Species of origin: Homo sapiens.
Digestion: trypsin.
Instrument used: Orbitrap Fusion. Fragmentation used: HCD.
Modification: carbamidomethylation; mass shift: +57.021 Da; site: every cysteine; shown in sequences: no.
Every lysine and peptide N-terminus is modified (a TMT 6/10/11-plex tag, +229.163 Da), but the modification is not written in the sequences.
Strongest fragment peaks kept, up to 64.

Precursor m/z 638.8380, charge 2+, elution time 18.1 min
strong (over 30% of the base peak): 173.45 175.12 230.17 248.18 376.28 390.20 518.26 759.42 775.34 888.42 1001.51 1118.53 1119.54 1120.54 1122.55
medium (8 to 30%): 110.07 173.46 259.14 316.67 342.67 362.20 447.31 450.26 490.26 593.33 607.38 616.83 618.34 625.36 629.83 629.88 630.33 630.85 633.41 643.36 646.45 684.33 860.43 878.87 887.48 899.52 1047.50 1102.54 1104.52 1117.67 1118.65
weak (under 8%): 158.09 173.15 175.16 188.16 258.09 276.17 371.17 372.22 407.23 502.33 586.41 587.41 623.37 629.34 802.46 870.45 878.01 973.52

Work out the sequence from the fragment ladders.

The neutral mass of the precursor (m/z 638.8380, 2+) is 1275.661 Da.

Starting from water plus a proton (19.018), the y series reads from the C-terminus:
y1 175.12: +156.10 = R
y2 276.17: +101.05 = T
y4 502.33: +226.16 = perhaps L/I + L/I
y6 759.42: +257.09 = a gap that fits C(+57.02) + P, or E + Q (order open)
y7 887.48: +128.06 = Q
Step from the last y ion to MH+: 389.19 = C(+57.02) with the terminal +229.16

Stepping through the b ions from the N-terminus, beginning from a proton (1.007):
b1 390.20: +389.19 = C(+57.02) with the terminal +229.16
b2 518.26: +128.06 = Q
b4 775.34: +257.08 = a gap that fits C(+57.02) + P (order open)
b5 888.42: +113.08 = L/I
b6 1001.51: +113.09 = L/I
The gap from the last b ion to the whole peptide (MH+, less water) is 257.15, which corresponds to a gap that fits R + T (order open)

These steps get as far as CQ<gap 257.08>LLTR, leaving the gaps open. I and L are not distinguished.

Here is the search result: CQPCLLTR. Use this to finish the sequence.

PC[Carbamidomethyl] weighs 257.083, for the gap of 257.08.
The peptide's calculated mass is 1275.663 Da.

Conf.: 99%
Fragment matches:
ion	m/z
y1	175.12
y2	276.17
y4	502.33
y6	759.42
y7	887.48
b1	390.20
b2	518.26
b4	775.34
b5	888.42
b6	1001.51
y1-NH3	158.09
y2-NH3	259.14
y3-NH3	372.22
y7-NH3	870.45
a1	362.20
a2	490.26
a5	860.43
a6	973.52
precursor-H2O++	629.83
precursor-NH3++	630.33
int. PCL	371.17
whole tag	230.17